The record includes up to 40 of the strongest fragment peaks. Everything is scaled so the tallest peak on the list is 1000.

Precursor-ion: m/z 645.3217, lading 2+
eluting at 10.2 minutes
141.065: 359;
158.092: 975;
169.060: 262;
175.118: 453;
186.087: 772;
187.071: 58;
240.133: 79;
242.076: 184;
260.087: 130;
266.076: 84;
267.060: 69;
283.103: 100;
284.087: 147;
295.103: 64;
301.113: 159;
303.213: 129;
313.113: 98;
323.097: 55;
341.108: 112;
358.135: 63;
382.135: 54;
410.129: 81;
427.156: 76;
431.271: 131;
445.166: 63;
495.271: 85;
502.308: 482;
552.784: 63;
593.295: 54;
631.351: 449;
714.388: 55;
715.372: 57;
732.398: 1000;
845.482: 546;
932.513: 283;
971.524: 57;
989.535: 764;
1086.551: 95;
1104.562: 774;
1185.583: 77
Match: NADGSLTEAQKR, probability 99%
PTMs: none
Molecular formula: C51H88N18O21
Calculated mass: 1288.6371 Da
Precursor mass error: -6.4 ppm
Intensity explained: 89%
Cleavages seen: 10 of 11
Observed mass: 1288.629 Da
Order not shown by the fragments: N1-A2
Assignments: y1 +R = 175.118 | y2 +K = 303.213 | y3 +Q = 431.271 | y4 +A = 502.308 | y5 +E = 631.351 | y6 +T = 732.398 | y7 +L = 845.482 | y8 +S = 932.513 | y9 +G = 989.535 | y9 2+ = 495.271 | y10 +D = 1104.562 | y10 2+ = 552.784 | b2 +NA = 186.087 | b3 +D = 301.113 | b4 +G = 358.135 | b5 +S = 445.166 | y6-H2O = 714.388 | y6-NH3 = 715.372 | y9-H2O = 971.524 | y10-H2O = 1086.551 | b2-NH3 = 169.060 | b3-H2O = 283.103 | b3-NH3 = 284.087 | b4-NH3 = 341.108 | b5-H2O = 427.156 | a2 = 158.092 | internal AD = 187.071 | internal DGS-H2O = 242.076 | internal DGS = 260.087

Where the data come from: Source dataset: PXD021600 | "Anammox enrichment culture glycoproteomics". The study's record names Candidatus Kuenenia stuttgartensis and Candidatus Brocadia sapporoensis. The sample: material: enrichment culture biomass. Enzyme used for proteolysis: trypsin. Mass spectrometer: Q Exactive. Fragmentation method: HCD.